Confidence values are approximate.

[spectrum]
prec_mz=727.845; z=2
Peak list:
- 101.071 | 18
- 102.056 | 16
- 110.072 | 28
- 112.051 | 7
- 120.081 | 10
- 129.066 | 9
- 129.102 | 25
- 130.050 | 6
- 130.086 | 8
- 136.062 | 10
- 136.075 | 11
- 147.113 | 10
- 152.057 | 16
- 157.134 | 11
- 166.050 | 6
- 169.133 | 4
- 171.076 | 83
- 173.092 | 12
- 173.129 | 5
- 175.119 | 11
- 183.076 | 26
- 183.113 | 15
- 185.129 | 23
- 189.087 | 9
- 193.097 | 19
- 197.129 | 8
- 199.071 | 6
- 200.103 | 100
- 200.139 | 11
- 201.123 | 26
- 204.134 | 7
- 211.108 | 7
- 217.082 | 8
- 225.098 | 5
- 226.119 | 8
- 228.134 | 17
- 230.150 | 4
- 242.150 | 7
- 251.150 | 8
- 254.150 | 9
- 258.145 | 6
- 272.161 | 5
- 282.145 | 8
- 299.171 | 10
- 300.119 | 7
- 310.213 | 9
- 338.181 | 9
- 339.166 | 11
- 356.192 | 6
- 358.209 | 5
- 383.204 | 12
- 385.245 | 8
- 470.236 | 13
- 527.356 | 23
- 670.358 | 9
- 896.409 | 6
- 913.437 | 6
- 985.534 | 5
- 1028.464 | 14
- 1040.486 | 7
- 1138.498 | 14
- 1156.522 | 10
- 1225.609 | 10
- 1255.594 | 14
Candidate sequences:
1. AQVQDNESLSHLN, 99%
Share of listed intensity explained: 37% | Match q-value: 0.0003 | From protein: Golgin subfamily A member 2 (Golga2, Q921M4) | Protein positions: 485-497 | Precursor neutral mass: 1453.675 Da | Termini: one end was not made by the enzyme | Order not fixed by the main ion series: A1-Q2, N6-E7, S8-L9, H11-N13
Ions assigned: b2 at 200.103, imm. H at 110.072, b2-NH3 at 183.076, imm. Q at 101.071, y2-H2O at 228.134, imm. E at 102.056, y11 at 1255.594, y9 at 1028.464, y4 at 470.236, y3 at 383.204, b3 at 299.171, y10 at 1156.522, y6 at 670.358, int LSH at 338.181, b3-NH3 at 282.145, int QVQ at 356.192, y8-NH3 at 896.409, y8 at 913.437

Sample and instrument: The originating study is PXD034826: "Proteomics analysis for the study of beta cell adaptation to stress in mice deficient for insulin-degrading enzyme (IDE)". The sample was taken from Mus musculus. The study asks how deficiency of insulin-degrading enzyme (IDE) affects protein homeostasis and the unfolded protein response in pancreatic beta cells. Islets from three IDE knockout and three wild-type non-obese diabetic (NOD) mice were compared by label-free proteomics, each sample injected three times. The sample: strain: NOD; material: pancreatic islets. Digestion protease: trypsin. Mass spectrometer: timsTOF. Multiply charged fragments may be listed at their singly charged m/z, since the data were charge-deconvoluted.